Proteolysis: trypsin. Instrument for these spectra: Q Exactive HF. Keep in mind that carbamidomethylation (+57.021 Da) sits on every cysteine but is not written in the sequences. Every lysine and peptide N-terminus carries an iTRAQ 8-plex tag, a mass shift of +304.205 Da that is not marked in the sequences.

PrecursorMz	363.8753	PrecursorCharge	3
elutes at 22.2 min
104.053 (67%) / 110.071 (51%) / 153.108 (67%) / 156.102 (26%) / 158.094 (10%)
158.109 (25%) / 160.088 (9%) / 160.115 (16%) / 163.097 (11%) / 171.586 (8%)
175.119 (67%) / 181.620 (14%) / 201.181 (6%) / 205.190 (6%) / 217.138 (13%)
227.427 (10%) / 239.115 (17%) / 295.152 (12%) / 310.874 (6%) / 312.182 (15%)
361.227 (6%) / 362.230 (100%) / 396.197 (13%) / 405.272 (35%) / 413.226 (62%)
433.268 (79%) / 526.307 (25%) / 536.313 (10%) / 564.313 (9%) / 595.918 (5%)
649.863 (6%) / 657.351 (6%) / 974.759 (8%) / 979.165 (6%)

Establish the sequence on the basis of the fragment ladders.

The neutral mass calculated from the precursor m/z 363.8753 and charge 3+ is 1088.604 Da.

Starting from water plus a proton (19.018), the y series reads from the C-terminus:
y1 175.119: +156.101 = R
y2 312.182: +137.063 = H
y3 413.226: +101.044 = T
y4 526.307: +113.081 = L/I
y5 657.351: +131.044 = M
Spacing between the final y ion and MH+: 432.26 = a mass that would fit Q, or A + G, after taking off the terminal +304.21

b ions in order from the N-terminus, measured from a proton (1.007):
b1 362.230: +361.223 = G with the terminal +304.21
b2 433.268: +71.038 = A
b3 564.313: +131.045 = M

The peptide in the match is GAMITHR, at 1088.607 Da by calculation. These steps cannot tell L from I.

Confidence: 0.99
Fragment assignments: y1 = 175.12, y2 = 312.18, y3 = 413.23, y4 = 526.31, y5 = 657.35, b1 = 362.23, b2 = 433.27, b3 = 564.31, y1-NH3 = 158.09, y2-NH3 = 295.15, y3-NH3 = 396.20, a2 = 405.27, a3 = 536.31, internal TH = 239.12, immonium M = 104.05, immonium H = 110.07